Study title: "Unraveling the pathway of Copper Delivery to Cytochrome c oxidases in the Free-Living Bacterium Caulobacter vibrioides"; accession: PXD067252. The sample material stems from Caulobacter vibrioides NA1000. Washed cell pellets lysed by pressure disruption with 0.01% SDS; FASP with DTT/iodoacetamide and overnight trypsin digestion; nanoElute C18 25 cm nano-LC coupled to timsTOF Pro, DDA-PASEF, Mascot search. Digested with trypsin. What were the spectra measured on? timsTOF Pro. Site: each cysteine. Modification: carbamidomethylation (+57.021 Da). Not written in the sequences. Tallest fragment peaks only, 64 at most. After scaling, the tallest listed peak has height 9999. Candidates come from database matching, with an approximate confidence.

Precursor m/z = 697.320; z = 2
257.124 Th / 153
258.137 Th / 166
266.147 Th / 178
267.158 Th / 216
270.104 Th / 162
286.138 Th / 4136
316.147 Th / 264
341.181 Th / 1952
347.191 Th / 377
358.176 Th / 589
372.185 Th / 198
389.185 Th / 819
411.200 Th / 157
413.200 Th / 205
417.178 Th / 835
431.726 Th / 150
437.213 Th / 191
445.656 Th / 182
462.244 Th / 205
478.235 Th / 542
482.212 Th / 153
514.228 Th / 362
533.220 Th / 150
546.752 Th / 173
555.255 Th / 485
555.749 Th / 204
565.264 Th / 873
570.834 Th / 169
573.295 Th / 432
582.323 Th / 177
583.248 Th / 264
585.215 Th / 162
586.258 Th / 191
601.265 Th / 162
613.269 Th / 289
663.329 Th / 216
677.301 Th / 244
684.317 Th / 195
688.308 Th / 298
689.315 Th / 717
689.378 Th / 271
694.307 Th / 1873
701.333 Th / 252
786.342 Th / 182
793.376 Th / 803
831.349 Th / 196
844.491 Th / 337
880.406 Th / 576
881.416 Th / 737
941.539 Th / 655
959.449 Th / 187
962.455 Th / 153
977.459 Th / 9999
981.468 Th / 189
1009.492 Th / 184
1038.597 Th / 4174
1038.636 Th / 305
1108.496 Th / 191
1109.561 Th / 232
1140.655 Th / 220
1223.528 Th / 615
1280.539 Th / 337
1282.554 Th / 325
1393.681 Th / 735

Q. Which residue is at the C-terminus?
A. Lysine [K].

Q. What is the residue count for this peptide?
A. 13 residues.

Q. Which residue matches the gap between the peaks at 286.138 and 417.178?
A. The observed gap, 131.040, agrees with the residue mass of methionine (M), 131.040.

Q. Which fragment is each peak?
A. 286.138 (b3), 347.191 (y3), 389.185 (a4), 413.200 (int(PSVE)), 417.178 (b4), 478.235 (y4), 514.228 (b5), 565.264 (y5), 583.248 (b6-H2O), 601.265 (b6), 688.308 (parent-H2O 2+), 694.307 (y6), 793.376 (y7), 880.406 (y8), 959.449 (y9-H2O), 977.459 (y9), 1108.496 (y10), 1223.528 (y11), 1280.539 (y12)

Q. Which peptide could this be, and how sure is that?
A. LGDMPSVESMAEK
Certainty: confident, 99%